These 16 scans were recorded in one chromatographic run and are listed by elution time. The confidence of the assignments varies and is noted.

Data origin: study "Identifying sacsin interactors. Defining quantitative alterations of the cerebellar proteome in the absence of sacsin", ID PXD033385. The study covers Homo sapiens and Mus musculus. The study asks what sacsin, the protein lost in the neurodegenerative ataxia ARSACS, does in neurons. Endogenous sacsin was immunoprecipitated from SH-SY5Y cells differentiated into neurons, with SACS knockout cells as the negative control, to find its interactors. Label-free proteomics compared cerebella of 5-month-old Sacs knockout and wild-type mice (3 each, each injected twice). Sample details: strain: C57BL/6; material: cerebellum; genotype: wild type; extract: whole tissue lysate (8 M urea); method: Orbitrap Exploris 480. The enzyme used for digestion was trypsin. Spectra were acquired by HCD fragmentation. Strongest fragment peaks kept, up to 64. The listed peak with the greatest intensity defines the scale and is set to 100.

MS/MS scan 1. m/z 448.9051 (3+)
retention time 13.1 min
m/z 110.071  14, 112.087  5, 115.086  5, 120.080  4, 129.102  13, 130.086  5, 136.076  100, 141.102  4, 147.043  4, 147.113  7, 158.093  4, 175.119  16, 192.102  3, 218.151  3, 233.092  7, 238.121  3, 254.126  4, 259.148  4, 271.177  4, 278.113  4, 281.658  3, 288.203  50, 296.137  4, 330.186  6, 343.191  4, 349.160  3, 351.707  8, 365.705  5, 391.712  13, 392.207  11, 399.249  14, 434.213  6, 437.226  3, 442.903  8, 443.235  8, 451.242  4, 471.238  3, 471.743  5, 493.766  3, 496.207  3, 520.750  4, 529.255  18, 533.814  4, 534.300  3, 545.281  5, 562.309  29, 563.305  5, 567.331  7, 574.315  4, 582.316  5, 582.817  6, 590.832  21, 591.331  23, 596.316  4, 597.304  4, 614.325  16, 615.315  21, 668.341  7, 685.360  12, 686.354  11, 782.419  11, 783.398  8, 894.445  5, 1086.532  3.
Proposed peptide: YNRKPAETN[Ammonia-loss]LR, probability 0.70
Neutral mass: 1343.693 Da
Ions assigned: 112.087 [Imm-R-NH3], 136.076 [Imm-Y], 158.093 [y1-NH3+], 175.119 [y1+], 271.177 [y2-NH3+], 278.113 [b2+], 281.658 [b4++], 288.203 [y2+], 330.186 [b5++], 365.705 [b6++], 392.207 [y7++], 399.249 [internal-NRK], 434.213 [b3+], 442.903 [precursor-H2O+++], 443.235 [precursor-NH3+++], 471.743 [b8-H2O++], 496.207 [internal-PAETN[Ammonia-loss]], 520.750 [b9-NH3++], 529.255 [b9++], 534.300 [y9++], 545.281 [b4-NH3+], 562.309 [b4+], 582.316 [y10-H2O++], 582.817 [y10-NH3++], 591.331 [y10++], 597.304 [y5-H2O+], 615.315 [y5+], 668.341 [y6-H2O+], 686.354 [y6+], 783.398 [y7+]

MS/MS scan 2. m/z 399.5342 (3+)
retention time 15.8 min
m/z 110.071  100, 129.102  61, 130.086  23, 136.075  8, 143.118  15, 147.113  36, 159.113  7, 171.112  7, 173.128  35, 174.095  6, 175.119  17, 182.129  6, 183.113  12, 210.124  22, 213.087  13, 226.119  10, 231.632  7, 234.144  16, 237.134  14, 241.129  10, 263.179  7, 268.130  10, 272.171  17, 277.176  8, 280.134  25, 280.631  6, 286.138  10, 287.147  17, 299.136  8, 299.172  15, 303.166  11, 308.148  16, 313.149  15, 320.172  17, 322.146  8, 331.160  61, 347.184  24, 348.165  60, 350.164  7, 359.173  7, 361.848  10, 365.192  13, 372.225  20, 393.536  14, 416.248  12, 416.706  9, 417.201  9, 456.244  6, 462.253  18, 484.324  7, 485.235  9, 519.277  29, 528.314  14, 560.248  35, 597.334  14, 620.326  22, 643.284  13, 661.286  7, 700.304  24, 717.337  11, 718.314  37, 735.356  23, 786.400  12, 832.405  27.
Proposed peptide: QVHPDTGIS[Formyl]SK, probability 0.80
Neutral mass: 1195.581 Da
Ions assigned: 110.071 [Imm-H], 129.102 [y1-H2O+], 130.086 [y1-NH3+], 143.118 [internal-GI-CO], 147.113 [y1+], 171.112 [internal-GI], 174.095 [b3-H2O++], 210.124 [b2-H2O+], 213.087 [internal-PD], 231.632 [y4++], 234.144 [y2+], 237.134 [internal-VH], 268.130 [internal-GIS[Formyl]-H2O], 280.134 [b5-H2O++], 286.138 [internal-GIS[Formyl]], 331.160 [y3-H2O+], 347.184 [b3-H2O+], 348.165 [b3-NH3+], 359.173 [b7-H2O++], 365.192 [b3+], 416.706 [y8++], 485.235 [y9++], 519.277 [y5+], 560.248 [b5-NH3+], 620.326 [y6+], 717.337 [b7-H2O+], 718.314 [b7-NH3+], 832.405 [y8+]

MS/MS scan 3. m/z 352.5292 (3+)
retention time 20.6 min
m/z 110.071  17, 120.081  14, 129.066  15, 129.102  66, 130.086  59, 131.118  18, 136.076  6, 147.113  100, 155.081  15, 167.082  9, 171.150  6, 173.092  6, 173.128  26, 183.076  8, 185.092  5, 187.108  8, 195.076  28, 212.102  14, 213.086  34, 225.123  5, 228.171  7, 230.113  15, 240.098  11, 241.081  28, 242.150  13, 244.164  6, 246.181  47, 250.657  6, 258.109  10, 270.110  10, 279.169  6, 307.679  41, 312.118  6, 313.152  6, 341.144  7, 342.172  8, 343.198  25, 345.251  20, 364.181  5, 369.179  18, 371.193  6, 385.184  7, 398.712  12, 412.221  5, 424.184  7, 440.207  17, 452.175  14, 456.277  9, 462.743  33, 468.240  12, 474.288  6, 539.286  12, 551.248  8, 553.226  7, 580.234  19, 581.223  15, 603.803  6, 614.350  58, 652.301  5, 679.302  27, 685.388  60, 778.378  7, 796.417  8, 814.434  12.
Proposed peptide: IQEAGT[Dehydrated]EVVK, probability 0.85 / IQEAGTE[Dehydrated]VVK, probability 0.05
The doubt is over which residue is modified.
Neutral mass: 1054.566 Da
Ions assigned, assuming the first: 129.066 [internal-AG], 129.102 [y1-H2O+], 130.086 [y1-NH3+], 147.113 [y1+], 173.128 [y3++], 185.092 [internal-T[Dehydrated]E-CO], 195.076 [internal-T[Dehydrated]E-H2O], 212.102 [internal-AGT[Dehydrated]], 213.086 [internal-T[Dehydrated]E], 225.123 [b2-NH3+], 228.171 [y2-H2O+], 230.113 [internal-QE-CO], 240.098 [internal-QE-H2O], 242.150 [b2+], 246.181 [y2+], 258.109 [internal-QE], 270.110 [internal-GT[Dehydrated]E], 279.169 [y5++], 307.679 [y6++], 341.144 [internal-EAGT[Dehydrated]], 343.198 [y7++], 345.251 [y3+], 369.179 [internal-GT[Dehydrated]EV], 371.193 [b3+], 398.712 [y8-H2O++], 456.277 [y4-H2O+], 462.743 [y9-H2O++], 474.288 [y4+], 614.350 [y6+], 685.388 [y7+], 796.417 [y8-H2O+], 814.434 [y8+]

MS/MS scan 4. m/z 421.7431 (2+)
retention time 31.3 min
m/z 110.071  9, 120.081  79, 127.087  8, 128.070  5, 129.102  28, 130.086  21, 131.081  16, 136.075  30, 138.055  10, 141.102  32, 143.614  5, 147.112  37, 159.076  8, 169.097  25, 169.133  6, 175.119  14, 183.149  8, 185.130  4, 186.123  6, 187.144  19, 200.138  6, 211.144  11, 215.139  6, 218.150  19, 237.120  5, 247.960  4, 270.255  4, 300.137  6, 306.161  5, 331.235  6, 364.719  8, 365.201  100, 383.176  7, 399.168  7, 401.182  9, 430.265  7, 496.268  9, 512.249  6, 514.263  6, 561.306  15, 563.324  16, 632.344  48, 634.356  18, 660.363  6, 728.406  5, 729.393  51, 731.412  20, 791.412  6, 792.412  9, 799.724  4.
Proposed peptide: IPAM[Oxidation]T[Dehydrated]IAK, probability 0.90
Neutral mass: 841.472 Da
Ions assigned: 129.102 [y1-H2O+], 130.086 [y1-NH3+], 141.102 [internal-PA-CO], 147.112 [y1+], 169.097 [internal-PA], 183.149 [a2+], 185.130 [internal-IA], 200.138 [y2-H2O+], 211.144 [b2+], 218.150 [y2+], 331.235 [y3+], 365.201 [y7++], 399.168 [internal-PAM[Oxidation]T[Dehydrated]], 512.249 [b5+], 561.306 [y5+], 632.344 [y6+], 729.393 [y7+]

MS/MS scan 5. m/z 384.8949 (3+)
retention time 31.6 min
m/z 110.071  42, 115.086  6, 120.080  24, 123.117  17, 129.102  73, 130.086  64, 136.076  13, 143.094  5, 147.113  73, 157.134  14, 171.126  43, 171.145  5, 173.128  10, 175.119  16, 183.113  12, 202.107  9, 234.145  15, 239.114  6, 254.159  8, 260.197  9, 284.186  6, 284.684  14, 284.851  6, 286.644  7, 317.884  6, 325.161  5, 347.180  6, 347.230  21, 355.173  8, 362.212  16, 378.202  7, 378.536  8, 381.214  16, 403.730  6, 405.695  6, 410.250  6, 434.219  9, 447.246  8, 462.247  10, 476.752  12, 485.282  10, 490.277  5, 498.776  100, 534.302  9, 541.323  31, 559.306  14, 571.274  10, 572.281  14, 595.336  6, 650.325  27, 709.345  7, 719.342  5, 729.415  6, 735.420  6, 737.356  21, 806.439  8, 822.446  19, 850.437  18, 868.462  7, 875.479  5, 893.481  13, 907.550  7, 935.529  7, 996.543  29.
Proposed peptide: AIT[Dehydrated]GRIPDSLK, probability 0.80
Neutral mass: 1151.663 Da
Ions assigned: 129.102 [y1-H2O+], 130.086 [y1-NH3+], 147.113 [y1+], 157.134 [a2+], 260.197 [y2+], 347.230 [y3+], 403.730 [b8++], 410.250 [internal-IT[Dehydrated]GR], 447.246 [b9++], 462.247 [y4+], 541.323 [y10++], 559.306 [y5+], 806.439 [b8+], 875.479 [b9-H2O+], 893.481 [b9+]

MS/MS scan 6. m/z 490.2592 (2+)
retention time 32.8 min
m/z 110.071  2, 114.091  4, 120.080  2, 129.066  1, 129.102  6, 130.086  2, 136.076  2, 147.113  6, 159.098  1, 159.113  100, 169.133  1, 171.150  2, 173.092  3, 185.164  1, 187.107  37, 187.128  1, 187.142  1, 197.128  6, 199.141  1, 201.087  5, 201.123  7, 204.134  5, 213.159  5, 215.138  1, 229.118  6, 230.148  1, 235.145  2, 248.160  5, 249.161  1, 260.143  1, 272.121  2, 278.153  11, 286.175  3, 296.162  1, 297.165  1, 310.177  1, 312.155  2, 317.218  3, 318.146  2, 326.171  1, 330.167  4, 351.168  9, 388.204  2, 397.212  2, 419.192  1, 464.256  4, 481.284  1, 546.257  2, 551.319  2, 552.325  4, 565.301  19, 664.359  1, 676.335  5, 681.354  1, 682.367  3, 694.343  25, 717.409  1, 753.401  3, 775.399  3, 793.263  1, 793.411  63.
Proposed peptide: SVVETLCTK, probability 0.99
Neutral mass: 978.504 Da
Ions assigned: 129.102 [y1-H2O+], 130.086 [y1-NH3+], 147.113 [y1+], 159.113 [a2+], 187.107 [b2+], 197.128 [internal-TL-H2O], 201.123 [internal-VE-CO], 215.138 [internal-TL], 229.118 [internal-VE], 230.148 [y2-H2O+], 248.160 [y2+], 286.175 [b3+], 312.155 [internal-VET-H2O], 318.146 [internal-TLC], 330.167 [internal-VET], 351.168 [y3+], 388.204 [y7-H2O++], 397.212 [y7++], 464.256 [y4+], 565.301 [y5+], 676.335 [y6-H2O+], 694.343 [y6+], 775.399 [y7-H2O+], 793.411 [y7+]

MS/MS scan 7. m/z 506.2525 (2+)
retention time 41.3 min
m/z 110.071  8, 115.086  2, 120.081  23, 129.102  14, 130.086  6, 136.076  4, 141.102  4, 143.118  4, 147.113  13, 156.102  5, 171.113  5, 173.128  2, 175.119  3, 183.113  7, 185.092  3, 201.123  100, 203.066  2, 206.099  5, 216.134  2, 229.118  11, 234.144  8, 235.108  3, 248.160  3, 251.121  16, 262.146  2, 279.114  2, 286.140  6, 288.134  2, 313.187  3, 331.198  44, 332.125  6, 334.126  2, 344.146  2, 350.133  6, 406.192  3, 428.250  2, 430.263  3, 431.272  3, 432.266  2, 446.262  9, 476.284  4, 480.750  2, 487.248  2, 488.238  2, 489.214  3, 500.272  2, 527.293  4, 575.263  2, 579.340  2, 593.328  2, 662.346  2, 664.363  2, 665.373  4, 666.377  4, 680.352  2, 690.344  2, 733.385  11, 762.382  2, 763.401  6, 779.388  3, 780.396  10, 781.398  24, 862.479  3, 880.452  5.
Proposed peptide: unassigned
Neutral mass: 1010.490 Da

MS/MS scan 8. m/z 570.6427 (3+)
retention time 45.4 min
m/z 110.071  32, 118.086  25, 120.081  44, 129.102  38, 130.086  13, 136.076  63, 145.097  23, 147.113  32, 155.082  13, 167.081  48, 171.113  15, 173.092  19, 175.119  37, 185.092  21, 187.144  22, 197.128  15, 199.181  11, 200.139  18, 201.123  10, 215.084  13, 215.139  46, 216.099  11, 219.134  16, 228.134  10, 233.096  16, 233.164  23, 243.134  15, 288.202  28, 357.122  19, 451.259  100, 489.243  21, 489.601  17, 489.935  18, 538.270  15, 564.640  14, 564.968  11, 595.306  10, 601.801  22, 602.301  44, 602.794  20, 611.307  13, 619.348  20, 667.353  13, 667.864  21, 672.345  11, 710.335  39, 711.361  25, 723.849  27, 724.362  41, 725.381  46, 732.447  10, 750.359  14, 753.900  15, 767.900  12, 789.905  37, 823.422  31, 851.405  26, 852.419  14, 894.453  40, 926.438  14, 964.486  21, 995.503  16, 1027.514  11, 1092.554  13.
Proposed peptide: LEDSRYGRLPFSIR at M+1, probability 0.55
Neutral mass: 1708.906 Da (M+1 peak)
Ions assigned: 120.081 [Imm-F], 136.076 [Imm-Y], 175.119 [y1+], 215.139 [a2+], 243.134 [b2+], 288.202 [y2+], 451.259 [y11+++], 489.243 [b8++], 489.601 [y12+++], 489.935 [y12+++ isotope], 564.640 [precursor-NH3+++], 619.348 [y5+], 667.864 [y11-NH3++], 711.361 [b12++], 725.381 [y12-NH3++], 732.447 [y6+], 767.900 [b13++], 789.905 [y13-NH3++]

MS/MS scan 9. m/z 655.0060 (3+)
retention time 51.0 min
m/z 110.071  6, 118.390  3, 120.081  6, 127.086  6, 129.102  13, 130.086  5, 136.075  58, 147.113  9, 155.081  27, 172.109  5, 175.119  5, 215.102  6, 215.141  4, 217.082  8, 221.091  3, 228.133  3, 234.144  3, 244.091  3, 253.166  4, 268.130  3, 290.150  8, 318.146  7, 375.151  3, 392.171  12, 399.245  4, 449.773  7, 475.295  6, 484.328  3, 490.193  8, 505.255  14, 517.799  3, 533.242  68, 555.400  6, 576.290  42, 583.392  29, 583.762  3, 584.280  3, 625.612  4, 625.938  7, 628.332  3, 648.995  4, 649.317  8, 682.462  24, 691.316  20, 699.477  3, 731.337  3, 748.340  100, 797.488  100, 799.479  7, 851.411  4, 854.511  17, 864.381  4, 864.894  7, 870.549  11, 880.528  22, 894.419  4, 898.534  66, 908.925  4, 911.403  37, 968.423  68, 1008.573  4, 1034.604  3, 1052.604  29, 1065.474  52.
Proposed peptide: LRLTVVDTPGYGDAINCR, probability 0.99
Neutral mass: 1961.996 Da
Ions assigned: 127.086 [b2-NH3++], 136.075 [Imm-Y], 155.081 [internal-PG], 175.119 [y1+], 215.102 [internal-VD], 215.141 [internal-LT], 217.082 [internal-DT], 221.091 [internal-GY], 228.133 [internal-IN], 244.091 [internal-GDA], 253.166 [b2-NH3+], 318.146 [internal-PGY], 392.171 [y3+], 399.245 [b7++], 449.773 [b8++], 484.328 [b4+], 490.193 [internal-PGYGD], 505.255 [y4+], 517.799 [b10-H2O++], 533.242 [y10++], 555.400 [a5+], 576.290 [y5+], 583.392 [b5+], 583.762 [y11++], 628.332 [b12-NH3++], 648.995 [precursor-H2O+++], 682.462 [b6+], 691.316 [y6+], 731.337 [y14-H2O++], 748.340 [y7+], 797.488 [b7+], 880.528 [b8-H2O+], 898.534 [b8+], 911.403 [y8+], 968.423 [y9+], 1034.604 [b10-H2O+], 1052.604 [b10+], 1065.474 [y10+]

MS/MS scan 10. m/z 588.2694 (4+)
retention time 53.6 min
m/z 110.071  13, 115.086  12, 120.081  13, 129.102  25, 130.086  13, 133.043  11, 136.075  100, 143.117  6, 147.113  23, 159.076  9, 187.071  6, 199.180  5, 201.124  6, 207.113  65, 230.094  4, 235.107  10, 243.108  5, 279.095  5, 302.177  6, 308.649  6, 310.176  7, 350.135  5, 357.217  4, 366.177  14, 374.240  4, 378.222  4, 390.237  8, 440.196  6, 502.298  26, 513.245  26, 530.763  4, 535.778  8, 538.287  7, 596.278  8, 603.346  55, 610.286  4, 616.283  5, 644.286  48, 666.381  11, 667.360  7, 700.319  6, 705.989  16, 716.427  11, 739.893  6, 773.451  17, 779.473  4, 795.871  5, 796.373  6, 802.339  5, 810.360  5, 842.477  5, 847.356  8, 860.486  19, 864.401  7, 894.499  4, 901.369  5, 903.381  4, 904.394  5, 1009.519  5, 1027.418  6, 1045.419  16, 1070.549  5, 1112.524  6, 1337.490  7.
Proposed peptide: AYDATTHFETTCDDIKDIYK, probability 0.99
Protein match: Rab GDP dissociation inhibitor beta (Gdi2, Q61598)
Neutral mass: 2349.048 Da
Ions assigned: 110.071 [Imm-H], 120.081 [Imm-F], 129.102 [y1-H2O+], 130.086 [y1-NH3+], 136.075 [Imm-Y], 147.113 [y1+], 159.076 [internal-DA-CO], 187.071 [internal-DA], 207.113 [a2+], 235.107 [b2+], 279.095 [internal-YD], 310.176 [y2+], 350.135 [b3+], 390.237 [y6++], 538.287 [y4+], 610.286 [y15+++], 666.381 [y5+], 705.989 [y18+++], 779.473 [y6+], 795.871 [y13++], 796.373 [y13++ isotope], 864.401 [y14++], 894.499 [y7+], 1009.519 [y8+], 1112.524 [y9+]

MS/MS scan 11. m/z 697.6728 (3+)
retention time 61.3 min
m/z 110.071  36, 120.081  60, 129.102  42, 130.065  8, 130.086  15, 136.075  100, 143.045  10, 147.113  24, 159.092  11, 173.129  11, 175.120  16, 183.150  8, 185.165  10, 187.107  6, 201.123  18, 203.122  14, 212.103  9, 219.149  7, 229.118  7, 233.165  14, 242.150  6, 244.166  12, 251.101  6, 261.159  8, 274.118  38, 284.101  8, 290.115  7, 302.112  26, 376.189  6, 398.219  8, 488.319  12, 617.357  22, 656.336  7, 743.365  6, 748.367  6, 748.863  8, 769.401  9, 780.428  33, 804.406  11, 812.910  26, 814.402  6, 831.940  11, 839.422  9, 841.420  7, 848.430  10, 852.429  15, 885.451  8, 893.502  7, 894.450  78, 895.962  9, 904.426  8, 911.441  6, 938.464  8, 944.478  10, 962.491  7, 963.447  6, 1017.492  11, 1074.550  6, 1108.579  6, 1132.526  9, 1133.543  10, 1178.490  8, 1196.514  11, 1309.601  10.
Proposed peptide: DWYSGRTDAGSLYELTVR at M+2, probability 0.99
Protein match: F-box only protein 2 (Fbxo2, Q80UW2)
Neutral mass: 2089.997 Da (M+2 peak)
Ions assigned: 136.075 [Imm-Y], 159.092 [Imm-W], 173.129 [internal-SL-CO], 175.120 [y1+], 201.123 [internal-SL], 251.101 [internal-YS], 274.118 [a2+], 284.101 [b2-H2O+], 302.112 [b2+], 488.319 [y4+], 617.357 [y5+], 769.401 [y14++], 780.428 [y6+], 804.406 [y15-NH3++], 812.910 [y15++], 885.451 [y16-H2O++], 893.502 [y7+], 894.450 [y16++], 1108.579 [y10+], 1178.490 [b11-H2O+], 1196.514 [b11+], 1309.601 [b12+]

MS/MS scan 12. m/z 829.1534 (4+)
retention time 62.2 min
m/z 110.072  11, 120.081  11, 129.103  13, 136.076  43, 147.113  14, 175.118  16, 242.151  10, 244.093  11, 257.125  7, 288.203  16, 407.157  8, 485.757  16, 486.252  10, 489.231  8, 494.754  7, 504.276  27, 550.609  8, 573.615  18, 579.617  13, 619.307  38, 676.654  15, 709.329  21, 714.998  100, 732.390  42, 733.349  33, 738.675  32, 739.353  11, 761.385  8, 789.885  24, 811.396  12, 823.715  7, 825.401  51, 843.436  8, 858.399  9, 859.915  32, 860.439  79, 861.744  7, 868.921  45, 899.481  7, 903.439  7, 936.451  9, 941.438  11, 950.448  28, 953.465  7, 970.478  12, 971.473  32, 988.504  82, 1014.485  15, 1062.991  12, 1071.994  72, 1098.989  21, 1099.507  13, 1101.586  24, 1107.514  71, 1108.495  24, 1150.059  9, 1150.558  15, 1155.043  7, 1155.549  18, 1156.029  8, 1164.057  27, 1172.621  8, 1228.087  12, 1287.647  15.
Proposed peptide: QRSELEDRHQADIASYQEAIQ[Deamidated]QLDAELR, probability 0.25 / QRSELEDRHQADIASYQ[Deamidated]EAIQQLDAELR, probability 0.25 / QRSELEDRHQADIASYQEAIQQ[Deamidated]LDAELR, probability 0.20 / QRSELEDRHQADIASYQEAIQQLDAELR at M+1, probability 0.05
The extra dalton could be deamidation or an isotope peak.
Neutral mass: 3312.584 Da
Ions assigned, assuming the first: 110.072 [Imm-H], 136.076 [Imm-Y], 175.118 [y1+], 288.203 [y2+], 489.231 [b12+++], 550.609 [b14+++], 579.617 [b15+++], 676.654 [b17+++], 733.349 [b12++], 789.885 [b13++], 825.401 [b14++], 858.399 [b7+], 859.915 [b15-H2O++], 868.921 [b15++], 941.438 [b16-H2O++], 950.448 [b16++], 1014.485 [b8+], 1150.558 [y20++]

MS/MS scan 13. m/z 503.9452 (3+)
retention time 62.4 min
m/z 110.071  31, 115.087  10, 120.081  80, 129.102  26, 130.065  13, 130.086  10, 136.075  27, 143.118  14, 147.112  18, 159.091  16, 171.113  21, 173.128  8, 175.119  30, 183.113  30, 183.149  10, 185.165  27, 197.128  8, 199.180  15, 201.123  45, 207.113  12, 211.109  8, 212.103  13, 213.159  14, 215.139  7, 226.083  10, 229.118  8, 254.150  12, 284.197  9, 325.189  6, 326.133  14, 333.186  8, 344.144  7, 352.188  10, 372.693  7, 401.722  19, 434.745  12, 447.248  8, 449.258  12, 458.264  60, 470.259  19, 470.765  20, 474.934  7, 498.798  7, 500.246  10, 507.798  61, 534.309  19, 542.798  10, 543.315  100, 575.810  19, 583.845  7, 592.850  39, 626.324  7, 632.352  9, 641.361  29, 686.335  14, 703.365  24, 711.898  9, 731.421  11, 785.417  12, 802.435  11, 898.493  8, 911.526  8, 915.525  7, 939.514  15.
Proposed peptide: DLD[Dehydrated]VAVLVGSMPRR, probability 0.85
Protein match: Malate dehydrogenase, cytoplasmic (Mdh1, P14152)
Neutral mass: 1508.814 Da
Ions assigned: 143.118 [internal-VA-CO], 171.113 [internal-VA], 175.119 [y1+], 185.165 [internal-VL-CO], 201.123 [a2+], 211.109 [b2-H2O+], 213.159 [internal-VL], 229.118 [b2+], 284.197 [internal-AVL], 326.133 [b3+], 352.188 [y6++], 401.722 [y7++], 449.258 [y8-H2O++], 458.264 [y8++], 498.798 [y9-H2O++], 507.798 [y9++], 534.309 [y10-H2O++], 543.315 [y10++], 583.845 [y11-H2O++], 592.850 [y11++], 632.352 [y12-H2O++], 641.361 [y12++], 686.335 [y6-NH3+], 703.365 [y6+], 785.417 [y7-NH3+], 802.435 [y7+], 898.493 [y8-NH3+], 915.525 [y8+]

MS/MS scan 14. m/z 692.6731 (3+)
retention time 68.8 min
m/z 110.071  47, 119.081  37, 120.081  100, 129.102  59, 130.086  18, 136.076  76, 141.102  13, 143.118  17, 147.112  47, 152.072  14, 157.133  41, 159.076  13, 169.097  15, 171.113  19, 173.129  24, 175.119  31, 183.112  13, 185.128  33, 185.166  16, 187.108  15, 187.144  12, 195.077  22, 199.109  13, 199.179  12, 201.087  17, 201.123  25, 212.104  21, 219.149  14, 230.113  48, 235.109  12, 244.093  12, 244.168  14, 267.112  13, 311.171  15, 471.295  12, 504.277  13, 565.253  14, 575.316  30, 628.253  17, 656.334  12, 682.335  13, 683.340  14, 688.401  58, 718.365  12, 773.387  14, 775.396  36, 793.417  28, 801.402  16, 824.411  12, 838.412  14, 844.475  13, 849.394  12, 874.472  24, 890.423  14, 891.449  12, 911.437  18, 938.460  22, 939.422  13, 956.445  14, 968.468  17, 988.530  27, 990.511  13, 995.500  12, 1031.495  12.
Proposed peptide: QTVPASDQEMNSVLAELSR at M+1, probability 0.90
Protein match: Plexin-B1 (Plxnb1, Q8CJH3)
Neutral mass: 2074.997 Da (M+1 peak)
Ions assigned: 175.119 [y1+], 212.104 [b2-H2O+], 230.113 [b2+], 311.171 [b3-H2O+], 504.277 [y4+], 575.316 [y5+], 688.401 [y6+], 988.530 [y9+]

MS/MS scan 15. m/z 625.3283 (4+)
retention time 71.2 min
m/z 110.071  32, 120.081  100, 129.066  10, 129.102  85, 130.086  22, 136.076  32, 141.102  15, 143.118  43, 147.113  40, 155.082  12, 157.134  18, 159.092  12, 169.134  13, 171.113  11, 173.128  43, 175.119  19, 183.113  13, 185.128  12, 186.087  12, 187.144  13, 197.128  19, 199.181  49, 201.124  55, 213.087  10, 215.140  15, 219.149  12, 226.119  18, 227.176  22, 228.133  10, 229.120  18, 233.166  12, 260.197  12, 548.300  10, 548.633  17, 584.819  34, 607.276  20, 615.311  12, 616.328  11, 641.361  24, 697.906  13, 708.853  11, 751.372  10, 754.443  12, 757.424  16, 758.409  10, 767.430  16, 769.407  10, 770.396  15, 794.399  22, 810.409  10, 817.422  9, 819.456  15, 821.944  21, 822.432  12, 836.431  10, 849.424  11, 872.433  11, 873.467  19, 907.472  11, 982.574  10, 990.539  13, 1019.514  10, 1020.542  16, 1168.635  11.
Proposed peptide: LIAN[Deamidated]DDM[Oxidation]AELLLGESKLEQHLK at M+1, probability 0.75 / LIANDDM[Oxidation]AELLLGESKLEQHLK at M+2, probability 0.15
The extra dalton could be deamidation or an isotope peak.
Protein match: Tetratricopeptide repeat protein 7B (Ttc7b, E9Q6P5)
Neutral mass: 2497.284 Da (M+1 peak)
Ions assigned, assuming the first: 110.071 [Imm-H], 129.102 [y1-H2O+], 130.086 [y1-NH3+], 147.113 [y1+], 199.181 [a2+], 227.176 [b2+], 260.197 [y2+], 584.819 [y10++], 641.361 [y11++], 697.906 [y12++], 754.443 [y13++], 767.430 [y6+], 982.574 [y8+], 1168.635 [y10+]

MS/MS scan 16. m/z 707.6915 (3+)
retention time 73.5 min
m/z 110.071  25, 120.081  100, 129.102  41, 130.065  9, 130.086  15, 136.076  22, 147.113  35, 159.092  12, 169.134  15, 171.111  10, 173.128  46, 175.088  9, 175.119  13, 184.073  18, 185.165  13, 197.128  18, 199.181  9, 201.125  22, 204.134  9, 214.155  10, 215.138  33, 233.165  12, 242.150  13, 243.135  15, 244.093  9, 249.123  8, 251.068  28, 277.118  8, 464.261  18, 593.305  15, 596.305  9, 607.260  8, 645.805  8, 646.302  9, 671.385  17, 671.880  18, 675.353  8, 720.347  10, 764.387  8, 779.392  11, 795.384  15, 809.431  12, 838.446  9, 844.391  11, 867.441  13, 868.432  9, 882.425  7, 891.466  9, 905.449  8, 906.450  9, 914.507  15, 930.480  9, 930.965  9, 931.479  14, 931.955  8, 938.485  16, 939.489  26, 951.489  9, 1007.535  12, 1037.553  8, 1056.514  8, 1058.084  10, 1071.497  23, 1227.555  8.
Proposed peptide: QIVWNGPVGVFEW[Oxidation]EAFAR, probability 0.40
Neutral mass: 2120.053 Da
Ions assigned: 120.081 [Imm-F], 159.092 [Imm-W], 175.119 [y1+], 214.155 [a2+], 242.150 [b2+], 464.261 [y4+], 593.305 [y5+], 795.384 [y6+], 882.425 [y15-NH3++], 931.955 [y16-NH3++], 951.489 [b9+], 1071.497 [y8+], 1227.555 [y10+]